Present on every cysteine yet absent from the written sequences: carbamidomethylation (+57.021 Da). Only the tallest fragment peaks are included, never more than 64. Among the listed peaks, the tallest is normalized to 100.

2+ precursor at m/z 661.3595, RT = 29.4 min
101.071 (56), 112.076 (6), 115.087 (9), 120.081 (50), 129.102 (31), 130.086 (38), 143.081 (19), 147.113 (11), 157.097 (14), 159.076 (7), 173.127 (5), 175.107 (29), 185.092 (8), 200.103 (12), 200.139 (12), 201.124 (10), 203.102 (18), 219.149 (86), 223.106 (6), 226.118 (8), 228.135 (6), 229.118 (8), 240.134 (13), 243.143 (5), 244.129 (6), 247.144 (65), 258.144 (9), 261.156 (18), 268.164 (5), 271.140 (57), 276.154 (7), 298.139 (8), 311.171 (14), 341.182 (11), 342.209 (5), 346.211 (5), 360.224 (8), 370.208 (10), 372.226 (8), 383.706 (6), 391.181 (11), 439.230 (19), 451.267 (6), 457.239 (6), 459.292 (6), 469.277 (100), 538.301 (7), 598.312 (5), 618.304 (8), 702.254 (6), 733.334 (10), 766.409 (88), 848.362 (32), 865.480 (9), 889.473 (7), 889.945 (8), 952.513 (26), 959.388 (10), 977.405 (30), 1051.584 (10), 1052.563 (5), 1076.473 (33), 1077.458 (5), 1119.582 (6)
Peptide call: AAQVSVPAEPPQK, 0.99
Error: +0.5 ppm; Cleavages seen: 9 of 12; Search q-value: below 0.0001; Taxon: Myxococcus xanthus; Precursor neutral mass: 1320.704 Da; Order not shown by the fragments: P7-A8, P11-Q12
Assignments:
101.071 56 Q immonium
112.076 6 n/a
115.087 9 a2+
120.081 50 n/a
129.102 31 y1-H2O+
130.086 38 y1-NH3+
143.081 19 b2+
147.113 11 y1+
157.097 14 n/a
159.076 7 n/a
173.127 5 n/a
175.107 29 n/a
185.092 8 n/a
200.103 12 n/a
200.139 12 n/a
201.124 10 n/a
203.102 18 n/a
219.149 86 n/a
223.106 6 n/a
226.118 8 n/a
228.135 6 n/a
229.118 8 n/a
240.134 13 n/a
243.143 5 a3+
244.129 6 n/a
247.144 65 n/a
258.144 9 y2-NH3+
261.156 18 n/a
268.164 5 internal-VPA
271.140 57 b3+
276.154 7 n/a
298.139 8 internal-PAE
311.171 14 n/a
341.182 11 n/a
342.209 5 n/a
346.211 5 n/a
360.224 8 n/a
370.208 10 b4+
372.226 8 y3+
383.706 6 y7++
391.181 11 n/a
439.230 19 b5-H2O+
451.267 6 y4-H2O+
457.239 6 b5+
459.292 6 n/a
469.277 100 y4+
538.301 7 b6-H2O+
598.312 5 y5+
618.304 8 n/a
702.254 6 n/a
733.334 10 n/a
766.409 88 y7+
848.362 32 n/a
865.480 9 y8+
889.473 7 n/a
889.945 8 n/a
952.513 26 y9+
959.388 10 n/a
977.405 30 n/a
1051.584 10 y10+
1052.563 5 n/a
1076.473 33 n/a
1077.458 5 n/a
1119.582 6 n/a

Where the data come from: Species of origin: Myxococcus xanthus DK 1622. Recorded for this sample: strain: DK1622 derivative. Digestion of the proteins employed trypsin. The experiment used Q Exactive as its mass spectrometer.